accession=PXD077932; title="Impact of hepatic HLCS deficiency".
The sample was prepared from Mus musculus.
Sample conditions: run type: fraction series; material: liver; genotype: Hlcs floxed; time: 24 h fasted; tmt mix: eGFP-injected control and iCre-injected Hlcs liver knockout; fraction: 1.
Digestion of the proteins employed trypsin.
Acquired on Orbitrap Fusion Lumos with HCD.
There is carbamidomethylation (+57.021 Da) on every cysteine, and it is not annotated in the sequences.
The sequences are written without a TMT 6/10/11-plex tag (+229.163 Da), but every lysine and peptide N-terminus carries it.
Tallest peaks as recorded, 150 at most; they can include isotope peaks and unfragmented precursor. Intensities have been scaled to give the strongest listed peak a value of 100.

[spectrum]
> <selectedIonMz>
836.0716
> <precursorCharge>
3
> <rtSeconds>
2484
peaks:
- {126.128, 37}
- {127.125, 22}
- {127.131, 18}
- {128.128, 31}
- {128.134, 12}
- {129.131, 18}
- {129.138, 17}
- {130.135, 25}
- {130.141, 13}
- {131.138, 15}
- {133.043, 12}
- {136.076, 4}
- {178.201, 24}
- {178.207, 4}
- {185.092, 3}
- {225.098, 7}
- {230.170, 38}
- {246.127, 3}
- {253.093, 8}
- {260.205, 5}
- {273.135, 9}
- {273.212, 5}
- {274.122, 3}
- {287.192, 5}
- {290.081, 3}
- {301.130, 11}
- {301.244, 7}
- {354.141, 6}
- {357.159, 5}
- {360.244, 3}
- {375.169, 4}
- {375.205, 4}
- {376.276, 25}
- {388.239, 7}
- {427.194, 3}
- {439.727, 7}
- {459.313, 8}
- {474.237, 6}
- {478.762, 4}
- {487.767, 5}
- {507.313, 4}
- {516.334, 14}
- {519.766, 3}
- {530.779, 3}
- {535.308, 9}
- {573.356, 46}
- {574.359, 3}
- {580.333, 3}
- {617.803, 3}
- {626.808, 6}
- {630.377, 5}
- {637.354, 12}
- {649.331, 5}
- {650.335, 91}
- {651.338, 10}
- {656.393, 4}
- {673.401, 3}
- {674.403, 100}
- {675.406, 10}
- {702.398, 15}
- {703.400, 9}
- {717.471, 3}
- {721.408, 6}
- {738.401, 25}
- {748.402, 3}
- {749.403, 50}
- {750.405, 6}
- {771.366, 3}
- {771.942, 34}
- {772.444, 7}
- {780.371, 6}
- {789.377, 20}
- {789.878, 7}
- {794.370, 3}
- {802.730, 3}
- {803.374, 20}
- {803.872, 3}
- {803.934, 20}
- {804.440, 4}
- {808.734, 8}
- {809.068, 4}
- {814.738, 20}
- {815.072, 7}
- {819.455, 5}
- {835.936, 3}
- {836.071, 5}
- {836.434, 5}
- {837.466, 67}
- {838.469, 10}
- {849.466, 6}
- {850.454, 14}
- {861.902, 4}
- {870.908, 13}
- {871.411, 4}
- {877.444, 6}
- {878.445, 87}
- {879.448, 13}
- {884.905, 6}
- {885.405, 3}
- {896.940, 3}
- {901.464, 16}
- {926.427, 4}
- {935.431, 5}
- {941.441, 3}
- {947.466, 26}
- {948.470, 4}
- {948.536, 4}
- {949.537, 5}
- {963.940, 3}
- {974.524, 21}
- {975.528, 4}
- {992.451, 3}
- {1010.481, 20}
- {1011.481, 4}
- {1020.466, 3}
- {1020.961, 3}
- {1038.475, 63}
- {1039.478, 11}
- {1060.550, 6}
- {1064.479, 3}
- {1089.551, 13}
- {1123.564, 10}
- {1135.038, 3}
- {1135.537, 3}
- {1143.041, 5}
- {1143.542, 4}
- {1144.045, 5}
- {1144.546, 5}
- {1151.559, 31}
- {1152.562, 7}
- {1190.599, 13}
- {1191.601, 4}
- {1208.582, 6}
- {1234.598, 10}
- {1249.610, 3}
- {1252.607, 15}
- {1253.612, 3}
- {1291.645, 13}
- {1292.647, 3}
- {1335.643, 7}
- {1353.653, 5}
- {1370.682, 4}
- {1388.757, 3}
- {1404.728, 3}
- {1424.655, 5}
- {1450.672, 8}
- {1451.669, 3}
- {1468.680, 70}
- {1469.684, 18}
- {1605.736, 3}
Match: GTFDVECLTTDHYTGGM[+15.9949]K
Match probability: 99%
Measured neutral mass: 2505.193 Da
Assigned peaks: {"126.13": "tag reporter", "127.13": "tag reporter", "127.13": "tag reporter", "128.13": "tag reporter", "128.13": "tag reporter", "129.13": "tag reporter", "129.14": "tag reporter", "130.14": "tag reporter", "130.14": "tag reporter", "131.14": "tag reporter", "133.04": "immonium C(cam)", "136.08": "immonium Y", "225.10": "internal DH-28", "230.17": "intact tag", "246.13": "internal CL-28", "253.09": "internal DH", "273.14": "internal HY-28", "274.12": "internal CL", "287.19": "b1", "290.08": "internal EC", "301.13": "internal HY", "354.14": "internal TDH", "357.16": "internal CLT-18", "360.24": "a2", "375.17": "internal CLT", "376.28": "y1", "388.24": "b2", "459.31": "y2-64", "487.77": "y7-64^2+", "507.31": "a3", "516.33": "y3-64", "519.77": "y7^2+", "535.31": "b3", "573.36": "y4-64", "574.36": "y4-64 13C", "580.33": "y3", "637.35": "y4", "650.34": "b4", "651.34": "b4 13C", "674.40": "y5-64", "675.41": "y5-64 13C", "721.41": "a5", "738.40": "y5", "749.40": "b5", "750.41": "b5 13C", "794.37": "b12-18^2+", "803.37": "b12^2+", "803.87": "b12^2+ 13C", "814.74": "parent-64^3+", "815.07": "parent-64^3+ 13C", "836.07": "parent^3+", "837.47": "y6-64", "838.47": "y6-64 13C", "850.45": "a6", "878.45": "b6", "879.45": "b6 13C", "884.91": "b13^2+", "885.41": "b13^2+ 13C", "901.46": "y6", "926.43": "b14-18^2+", "935.43": "b14^2+", "963.94": "b15^2+", "974.52": "y7-64", "975.53": "y7-64 13C", "992.45": "b16^2+", "1010.48": "a7", "1011.48": "a7 13C", "1020.47": "b7-18", "1038.48": "b7", "1039.48": "b7 13C", "1089.55": "y8-64", "1123.56": "a8", "1151.56": "b8", "1152.56": "b8 13C", "1190.60": "y9-64", "1191.60": "y9-64 13C", "1234.60": "b9-18", "1252.61": "b9", "1253.61": "b9 13C", "1291.65": "y10-64", "1292.65": "y10-64 13C", "1335.64": "b10-18", "1353.65": "b10", "1404.73": "y11-64", "1450.67": "b11-18", "1451.67": "b11-18 13C", "1468.68": "b11", "1469.68": "b11 13C", "1605.74": "b12"}